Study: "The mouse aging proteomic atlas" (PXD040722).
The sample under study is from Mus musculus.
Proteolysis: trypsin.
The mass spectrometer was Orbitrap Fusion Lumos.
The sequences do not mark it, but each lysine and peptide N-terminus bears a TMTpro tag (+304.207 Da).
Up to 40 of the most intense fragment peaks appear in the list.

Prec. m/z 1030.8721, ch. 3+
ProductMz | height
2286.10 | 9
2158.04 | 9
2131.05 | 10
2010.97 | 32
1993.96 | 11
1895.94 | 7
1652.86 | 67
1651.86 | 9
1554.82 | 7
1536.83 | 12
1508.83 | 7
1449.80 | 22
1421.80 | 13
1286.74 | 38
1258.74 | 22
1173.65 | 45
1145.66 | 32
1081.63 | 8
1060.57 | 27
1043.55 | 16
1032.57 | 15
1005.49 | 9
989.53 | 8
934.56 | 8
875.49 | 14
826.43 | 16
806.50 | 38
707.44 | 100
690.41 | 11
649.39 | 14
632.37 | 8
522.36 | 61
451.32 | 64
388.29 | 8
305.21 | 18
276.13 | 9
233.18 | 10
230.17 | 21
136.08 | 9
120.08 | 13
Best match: TSRPENAIIYSN[Deamidated]NEDFQVGQAK - 98%
Modifications: deamidation on N12
Theoretical neutral mass: 3089.5915 Da
Error: +1.0 ppm
Matched intensity: 78%
Backbone bonds with an ion: 15 of 21
Protein: Transketolase (Tkt, P40142)
Residues: 472-493
Species: Mus musculus
Residues the ladder does not order: T1-R3, P4-E5, N13-D15, G19-Q20
Fragment assignments: 120.08: immonium F | 136.08: immonium Y | 276.13: internal-FQ | 305.21: tag ion | 451.32: y1 | 522.36: y2 | 632.37: b3-NH3 | 649.39: b3 | 690.41: y4-NH3 | 707.44: y4 | 806.50: y5 | 826.43: b12++ | 875.49: b5 | 934.56: y6 | 989.53: b6 | 1005.49: b15++ | 1032.57: a7 | 1043.55: b7-NH3 | 1060.57: b7 | 1081.63: y7 | 1145.66: a8 | 1173.65: b8 | 1258.74: a9 | 1286.74: b9 | 1421.80: a10 | 1449.80: b10 | 1508.83: a11 | 1536.83: b11 | 1651.86: b12